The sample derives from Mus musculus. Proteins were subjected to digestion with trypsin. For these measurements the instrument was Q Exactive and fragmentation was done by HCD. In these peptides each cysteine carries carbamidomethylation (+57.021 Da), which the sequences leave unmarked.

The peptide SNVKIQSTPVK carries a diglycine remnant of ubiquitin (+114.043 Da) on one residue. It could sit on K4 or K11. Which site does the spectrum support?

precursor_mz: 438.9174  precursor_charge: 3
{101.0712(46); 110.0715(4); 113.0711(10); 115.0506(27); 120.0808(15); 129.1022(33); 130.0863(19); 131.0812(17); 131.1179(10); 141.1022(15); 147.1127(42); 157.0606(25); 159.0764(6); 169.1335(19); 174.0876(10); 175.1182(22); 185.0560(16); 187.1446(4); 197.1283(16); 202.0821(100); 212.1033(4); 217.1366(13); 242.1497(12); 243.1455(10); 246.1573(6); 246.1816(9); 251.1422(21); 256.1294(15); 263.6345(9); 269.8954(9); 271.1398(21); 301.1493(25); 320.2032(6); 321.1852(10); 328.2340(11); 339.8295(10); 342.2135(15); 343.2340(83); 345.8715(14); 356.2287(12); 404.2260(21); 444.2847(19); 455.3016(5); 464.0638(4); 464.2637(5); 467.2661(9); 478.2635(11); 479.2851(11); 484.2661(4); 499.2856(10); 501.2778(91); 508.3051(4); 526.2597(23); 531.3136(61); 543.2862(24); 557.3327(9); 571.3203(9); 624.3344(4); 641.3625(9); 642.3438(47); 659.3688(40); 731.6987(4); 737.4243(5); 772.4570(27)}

When tested against y1 at 147.1127, y3 at 343.2340 and y5 at 531.3136, the placement at K4 holds and the placement at K11 does not. The modification is on K4: SNVK(+114.04)IQSTPVK.

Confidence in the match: 0.99
Fragment annotation:
101.0712 immonium Q
129.1022 y1-H2O
130.0863 y1-NH3
147.1127 y1
169.1335 internal PV-CO
174.0876 a2
185.0560 b2-NH3
197.1283 internal PV
202.0821 b2
242.1497 internal IQ
246.1816 y2
263.6345 b4-NH3++
301.1493 b3
321.1852 y6-H2O++
328.2340 internal K(+114.04)I-CO
342.2135 internal VK(+114.04)
343.2340 y3
356.2287 internal K(+114.04)I
444.2847 y4
499.2856 y8-NH3++
526.2597 b4-NH3
531.3136 y5
543.2862 b4
557.3327 y9++
571.3203 internal K(+114.04)IQS
641.3625 y6-H2O
642.3438 y6-NH3
659.3688 y6
772.4570 y7